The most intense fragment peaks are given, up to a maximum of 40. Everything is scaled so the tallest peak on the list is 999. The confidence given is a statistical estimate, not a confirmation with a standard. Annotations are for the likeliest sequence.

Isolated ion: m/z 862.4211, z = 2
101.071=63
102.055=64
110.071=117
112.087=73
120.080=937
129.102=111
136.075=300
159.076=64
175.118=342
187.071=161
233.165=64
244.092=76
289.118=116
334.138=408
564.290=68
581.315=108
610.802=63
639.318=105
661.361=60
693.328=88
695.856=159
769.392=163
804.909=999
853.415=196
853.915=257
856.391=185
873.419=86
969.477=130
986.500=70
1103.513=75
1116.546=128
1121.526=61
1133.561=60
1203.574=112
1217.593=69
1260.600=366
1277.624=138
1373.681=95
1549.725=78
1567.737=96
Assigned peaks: [(175.118, "y1+"), (581.315, "y4+"), (873.419, "y6+"), (986.500, "y7+"), (1133.561, "y8+"), (610.802, "y9++"), (1277.624, "y10+"), (639.318, "y10++"), (695.856, "y11++"), (769.392, "y12++"), (804.909, "y13++"), (187.071, "b2+"), (334.138, "b3+"), (1549.725, "b13+"), (564.290, "y4-NH3+"), (693.328, "y5-NH3+"), (856.391, "y6-NH3+"), (969.477, "y7-NH3+"), (1116.546, "y8-NH3+"), (1203.574, "y9-NH3+"), (1260.600, "y10-NH3+"), (1373.681, "y11-NH3+"), (159.076, "a2+"), (853.415, "precursor-H2O++"), (853.915, "precursor-NH3++"), (102.055, "immonium E"), (112.087, "immonium R-NH3"), (120.080, "immonium F"), (136.075, "immonium Y")]
Proposed sequence: DAFLGSFLYEYSRR
Assignment confidence: probable, 90%
Not ruled out: -
Elemental formula: C80H114N20O23 | Monoisotopic mass: 1722.8366 Da | Matched intensity: 87% | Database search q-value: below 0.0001 | Organism: Bos taurus | Observed mass: 1722.828 Da | Order taken from the database: Y9-E10, Y11-R13

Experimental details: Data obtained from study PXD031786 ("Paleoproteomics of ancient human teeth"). Sample species: Homo sapiens. Conditions of this sample: material: ancient tooth. The protease used was trypsin. Instrument = Orbitrap Exploris 480.